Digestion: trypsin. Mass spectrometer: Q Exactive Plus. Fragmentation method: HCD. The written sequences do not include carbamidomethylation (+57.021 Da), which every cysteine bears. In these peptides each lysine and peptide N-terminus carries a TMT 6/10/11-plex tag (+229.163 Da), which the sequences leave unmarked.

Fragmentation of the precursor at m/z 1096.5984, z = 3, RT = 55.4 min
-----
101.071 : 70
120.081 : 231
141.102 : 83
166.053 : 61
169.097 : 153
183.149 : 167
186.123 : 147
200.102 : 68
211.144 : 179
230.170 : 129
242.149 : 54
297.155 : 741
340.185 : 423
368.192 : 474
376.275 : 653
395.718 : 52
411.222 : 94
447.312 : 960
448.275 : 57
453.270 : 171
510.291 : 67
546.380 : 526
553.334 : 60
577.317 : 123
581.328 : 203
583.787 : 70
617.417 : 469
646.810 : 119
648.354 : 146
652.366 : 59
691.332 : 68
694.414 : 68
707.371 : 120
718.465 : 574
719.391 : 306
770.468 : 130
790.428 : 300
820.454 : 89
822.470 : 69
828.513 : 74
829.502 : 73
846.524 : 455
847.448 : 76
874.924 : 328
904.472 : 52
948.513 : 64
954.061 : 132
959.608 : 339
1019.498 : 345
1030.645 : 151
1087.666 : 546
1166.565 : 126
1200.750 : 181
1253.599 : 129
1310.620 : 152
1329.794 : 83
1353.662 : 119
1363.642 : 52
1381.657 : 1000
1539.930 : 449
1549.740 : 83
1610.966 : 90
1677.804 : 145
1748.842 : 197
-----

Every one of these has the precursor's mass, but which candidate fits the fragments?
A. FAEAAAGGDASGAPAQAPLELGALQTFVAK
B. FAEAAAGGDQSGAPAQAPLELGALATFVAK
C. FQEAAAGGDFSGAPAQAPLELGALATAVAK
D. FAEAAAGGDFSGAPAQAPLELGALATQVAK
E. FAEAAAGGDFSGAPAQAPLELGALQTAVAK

The peptide is FAEAAAGGDFSGAPAQAPLELGALQTAVAK (E). b and y ions that find a matching peak: 11 for A, 11 for B, 9 for C, 28 for D and 30 for E.

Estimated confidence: very strong
Fragment assignments:
ion	m/z
b(13)+	1381.657
y(2)+	447.312
internal PAQ	297.155
y(1)+	376.275
y(5)+	718.465
y(9)+	1087.666
y(3)+	546.380
internal APAQ	368.192
y(4)+	617.417
y(6)+	846.524
y(13)+	1539.930
internal PLE	340.185
b(9)+	1019.498
y(7)+	959.608
b(5)+	719.391
b(6)+	790.428
imm. F	120.081
internal PLELGA	581.328
b(17)+	1748.842
y(10)+	1200.750
internal PL	211.144
internal PLEL	453.270
internal PL-CO	183.149
internal AP	169.097
b(12)+	1310.620
y(8)+	1030.645
b(4)+	648.354
b(16)+	1677.804
y(17)++	954.061
y(13)++	770.468
b(11)+	1253.599
intact tag	230.170
b(10)+	1166.565
b(3)+	577.317
a(13)+	1353.662
internal APLE	411.222
y(14)+	1610.966
b(15)+	1549.740
internal AP-CO	141.102
y(11)+	1329.794
b(7)+	847.448
y(6)-H2O+	828.513
y(6)-NH3+	829.502
imm. Q	101.071
internal AQ	200.102
internal PLELG	510.291
b(2)+	448.275
internal LQ	242.149
b(8)+	904.472
b(13)-H2O+	1363.642